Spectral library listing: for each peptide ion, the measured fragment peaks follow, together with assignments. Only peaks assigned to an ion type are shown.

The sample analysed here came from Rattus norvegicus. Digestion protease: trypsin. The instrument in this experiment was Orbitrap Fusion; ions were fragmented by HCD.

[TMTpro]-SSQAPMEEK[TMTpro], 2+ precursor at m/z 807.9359
* 229.101 : 7 (PM internal)
* 305.215 : 36 (cleaved tag)
* 358.143 : 11 (PME internal)
* 364.251 : 11 (a1)
* 392.246 : 35 (b1)
* 451.283 : 11 (a2)
* 451.320 : 48 (y1)
* 461.268 : 8 (b2-H2O)
* 479.279 : 25 (b2)
* 487.186 : 9 (PMEE internal)
* 562.351 : 8 (y2-H2O)
* 579.343 : 25 (a3)
* 580.364 : 30 (y2)
* 589.327 : 17 (b3-H2O)
* 607.338 : 100 (b3)
* 650.379 : 28 (a4)
* 660.363 : 8 (b4-H2O)
* 678.375 : 69 (b4)
* 709.407 : 20 (y3)
* 840.445 : 6 (y4)
* 906.467 : 7 (b6)
* 919.489 : 6 (y5-H2O)
* 937.499 : 82 (y5)
* 1008.533 : 14 (y6)
* 1035.509 : 15 (b7)
* 1164.551 : 6 (b8)
Confidence in the match: secure